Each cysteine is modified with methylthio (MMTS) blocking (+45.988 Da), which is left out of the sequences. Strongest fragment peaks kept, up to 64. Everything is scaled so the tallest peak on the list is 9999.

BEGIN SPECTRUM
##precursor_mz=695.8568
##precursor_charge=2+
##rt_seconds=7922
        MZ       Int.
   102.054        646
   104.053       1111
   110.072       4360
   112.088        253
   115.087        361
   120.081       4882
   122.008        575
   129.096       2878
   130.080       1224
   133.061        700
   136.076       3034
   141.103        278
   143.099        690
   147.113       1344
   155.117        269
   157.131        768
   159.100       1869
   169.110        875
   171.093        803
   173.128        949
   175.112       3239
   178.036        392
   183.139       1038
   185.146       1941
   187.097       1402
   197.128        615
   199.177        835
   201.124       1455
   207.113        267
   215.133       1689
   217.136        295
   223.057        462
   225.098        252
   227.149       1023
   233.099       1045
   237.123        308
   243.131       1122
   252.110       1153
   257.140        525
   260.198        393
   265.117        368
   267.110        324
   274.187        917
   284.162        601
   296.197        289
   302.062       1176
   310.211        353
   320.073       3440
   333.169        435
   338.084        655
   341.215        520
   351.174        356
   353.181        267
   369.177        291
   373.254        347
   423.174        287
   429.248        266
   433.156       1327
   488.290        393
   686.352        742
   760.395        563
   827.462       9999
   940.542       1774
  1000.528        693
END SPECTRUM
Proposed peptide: CTSLLPLEDVVR, secure, 99%
Modifications: only the fixed ones; Theoretical neutral mass: 1389.6996 Da; Precursor mass error: -0.4 ppm; Intensity explained: 28%; Organism: Gallus gallus; Neutral mass: 1389.699 Da; Order not fixed by the main ion series: C1-S3, P6-E8, V11-R12
Peaks accounted for:
- 102.054: immonium E
- 112.088: immonium R-NH3
- 122.008: a1
- 223.057: a2
- 274.187: y2
- 320.073: b3-H2O
- 338.084: b3
- 373.254: y3
- 433.156: b4-H2O
- 488.290: y4
- 827.462: y7
- 940.542: y8

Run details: The sample was sourced from Gallus gallus. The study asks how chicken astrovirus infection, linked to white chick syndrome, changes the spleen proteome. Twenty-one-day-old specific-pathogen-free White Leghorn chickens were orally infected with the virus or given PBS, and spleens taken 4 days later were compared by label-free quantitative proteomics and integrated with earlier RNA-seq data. Recorded for this sample: strain: specific-pathogen-free White Leghorn; material: spleen; time: 4 days post-infection. Protein digestion was performed with trypsin. Source instrument: Q Exactive.